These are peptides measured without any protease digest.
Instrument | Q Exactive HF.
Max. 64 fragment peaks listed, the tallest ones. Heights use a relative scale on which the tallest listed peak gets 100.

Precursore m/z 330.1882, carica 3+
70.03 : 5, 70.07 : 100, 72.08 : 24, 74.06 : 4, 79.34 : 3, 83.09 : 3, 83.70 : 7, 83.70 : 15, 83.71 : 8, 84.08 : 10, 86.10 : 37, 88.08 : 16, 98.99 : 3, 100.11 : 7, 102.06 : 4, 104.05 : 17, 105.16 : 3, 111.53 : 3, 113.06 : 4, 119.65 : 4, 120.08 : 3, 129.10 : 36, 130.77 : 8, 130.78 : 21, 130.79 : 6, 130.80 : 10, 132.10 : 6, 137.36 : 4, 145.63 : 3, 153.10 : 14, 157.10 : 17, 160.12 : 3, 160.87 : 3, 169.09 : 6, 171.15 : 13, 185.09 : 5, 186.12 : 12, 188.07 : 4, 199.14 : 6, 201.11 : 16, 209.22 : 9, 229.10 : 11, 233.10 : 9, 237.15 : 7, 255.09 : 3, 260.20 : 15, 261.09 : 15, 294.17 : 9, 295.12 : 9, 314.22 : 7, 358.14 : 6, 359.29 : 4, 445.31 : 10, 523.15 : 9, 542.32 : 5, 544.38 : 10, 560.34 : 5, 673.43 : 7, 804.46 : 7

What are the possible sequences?
#1 SPMEVGKKL	confident

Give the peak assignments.
132.10: y_1+
260.20: y_2+
445.31: y_4+
544.38: y_5+
673.43: y_6+
804.46: y_7+
185.09: b_2+
157.10: a_2+
186.12: internal GK
201.11: internal PM-CO
229.10: internal PM
233.10: internal ME-CO
261.09: internal ME
314.22: internal GKK
358.14: internal PME
70.07: P immonium
72.08: V immonium
84.08: K-NH3 immonium
86.10: L/I immonium
102.06: E immonium
104.05: M immonium

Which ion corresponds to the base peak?
The ion observed at m/z 70.07 is P immonium. It represents the immonium ion of proline.

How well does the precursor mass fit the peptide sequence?
The mass error is +0.5 ppm, as the calculated m/z is 330.1880.

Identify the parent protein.
Rap guanine nucleotide exchange factor 2 (RAPGEF2, Q9Y4G8), residues 308 to 316.